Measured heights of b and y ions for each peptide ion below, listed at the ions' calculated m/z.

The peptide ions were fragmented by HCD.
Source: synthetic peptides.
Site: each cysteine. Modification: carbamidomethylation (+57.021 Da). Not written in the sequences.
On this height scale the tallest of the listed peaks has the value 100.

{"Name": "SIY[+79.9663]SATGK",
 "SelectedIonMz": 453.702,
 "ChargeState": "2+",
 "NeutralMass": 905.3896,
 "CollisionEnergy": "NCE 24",
 "Mz": [147.113,201.123,204.134,305.182,376.219,410.186,444.153,463.251,706.281,819.365],
 "RelativeIntensity": [2,25,4,4,2,13,5,9,100,2],
 "label": ["y1","b2","y2","y3","y4","y7(2+)","b3","y5","y6","y7"]}

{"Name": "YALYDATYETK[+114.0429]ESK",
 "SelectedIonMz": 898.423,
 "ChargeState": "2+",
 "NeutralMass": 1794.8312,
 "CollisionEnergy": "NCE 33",
 "Mz": [147.113,235.108,348.192,605.325,706.373,835.416,998.479,1099.527,1170.564,1285.591,1448.654],
 "RelativeIntensity": [5,100,49,23,40,29,44,38,26,38,30],
 "label": ["y1","b2","b3","y4","y5","y6","y7","y8","y9","y10","y11"]}

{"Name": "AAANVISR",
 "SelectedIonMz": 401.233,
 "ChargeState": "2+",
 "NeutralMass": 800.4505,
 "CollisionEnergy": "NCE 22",
 "Mz": [143.081,175.119,214.119,262.151,294.677,328.162,330.195,365.714,375.235,427.230,474.303,540.314,588.346,659.383,730.421],
 "RelativeIntensity": [61,5,20,25,5,9,21,10,78,10,34,2,59,100,10],
 "label": ["b2","y1","b3","y2","y5(2+)","b4","y6(2+)","y7(2+)","y3","b5","y4","b6","y5","y6","y7"]}

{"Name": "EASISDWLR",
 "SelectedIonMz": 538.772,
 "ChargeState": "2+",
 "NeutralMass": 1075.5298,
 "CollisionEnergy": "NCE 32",
 "Mz": [175.119,201.087,288.119,288.203,395.216,474.282,589.309,676.341,789.425,876.457,947.495],
 "RelativeIntensity": [10,8,5,6,1,22,17,100,13,31,3],
 "label": ["y1","b2","b3","y2","y6(2+)","y3","y4","y5","y6","y7","y8"]}

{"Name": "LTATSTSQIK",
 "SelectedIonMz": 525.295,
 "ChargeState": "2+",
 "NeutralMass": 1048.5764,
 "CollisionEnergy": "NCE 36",
 "Mz": [147.113,215.139,260.197,388.255,475.287,576.335,663.367,764.415,835.452,936.500],
 "RelativeIntensity": [81,57,29,14,38,33,67,76,100,43],
 "label": ["y1","b2","y2","y3","y4","y5","y6","y7","y8","y9"]}

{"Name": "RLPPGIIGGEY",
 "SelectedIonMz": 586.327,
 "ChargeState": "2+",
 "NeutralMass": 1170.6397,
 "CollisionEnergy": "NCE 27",
 "Mz": [182.081,270.192,311.124,317.705,367.245,368.145,374.247,402.758,425.167,431.269,495.790,521.319,538.251,634.404,747.488,804.509,805.409,861.531,902.462,990.573],
 "RelativeIntensity": [52,37,9,4,5,7,11,22,17,16,8,10,22,100,94,40,5,49,37,74],
 "label": ["y1","b2","y2","b6(2+)","b3","y3","b7(2+)","b8(2+)","y4","b9(2+)","b10(2+)","b5","y5","b6","b7","b8","y8","b9","y9","b10"]}

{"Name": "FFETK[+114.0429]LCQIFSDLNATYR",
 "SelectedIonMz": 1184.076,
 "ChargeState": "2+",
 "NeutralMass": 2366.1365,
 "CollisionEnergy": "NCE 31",
 "Mz": [175.119,295.144,338.182,424.187,439.230,510.267,624.310,737.394,767.372,852.421,880.456,939.453,972.486,1040.487,1086.521,1199.605,1327.664,1487.695,1600.779],
 "RelativeIntensity": [16,26,20,16,18,17,23,45,23,35,26,60,10,13,100,37,21,37,27],
 "label": ["y1","b2","y2","b3","y3","y4","y5","y6","b5","y7","b6","y8","y15(2+)","b7","y9","y10","y11","y12","y13"]}

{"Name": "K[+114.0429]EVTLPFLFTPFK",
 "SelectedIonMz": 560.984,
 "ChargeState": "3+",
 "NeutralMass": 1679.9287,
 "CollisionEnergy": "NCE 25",
 "Mz": [147.113,286.656,294.181,320.179,343.198,372.188,376.721,391.234,391.724,465.258,471.256,492.282,498.781,521.800,572.304,639.350,685.388,752.434,782.441,899.503,929.509,996.555,1042.593],
 "RelativeIntensity": [2,1,1,2,1,3,5,17,20,5,4,18,97,4,19,57,100,48,4,25,35,22,4],
 "label": ["y1","b4(2+)","y2","y5(2+)","b5(2+)","b2","y6(2+)","y3","b6(2+)","b7(2+)","b3","y4","y8(2+)","b8(2+)","b4","y5","b5","y6","b6","y7","b7","y8","b8"]}

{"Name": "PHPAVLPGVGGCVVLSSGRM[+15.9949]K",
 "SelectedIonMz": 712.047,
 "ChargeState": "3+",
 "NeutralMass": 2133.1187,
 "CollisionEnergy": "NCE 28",
 "Mz": [147.113,235.119,397.713,447.247,502.277,507.271,571.792,594.303,615.361,621.327,633.818,670.861,681.335,711.863,760.390,794.419,816.932,866.466,868.504,893.487,901.984,950.511,1266.629,1519.772],
 "RelativeIntensity": [3,83,2,1,2,2,3,3,7,5,3,2,8,33,29,6,8,4,2,6,4,100,5,6],
 "label": ["y1","b2","y7(2+)","y8(2+)","b5","y4","b12(2+)","y5","b6","b13(2+)","y12(2+)","b14(2+)","y6","y14(2+)","y15(2+)","y7","y16(2+)","y17(2+)","b9","y8","y18(2+)","y19(2+)","y12","y15"]}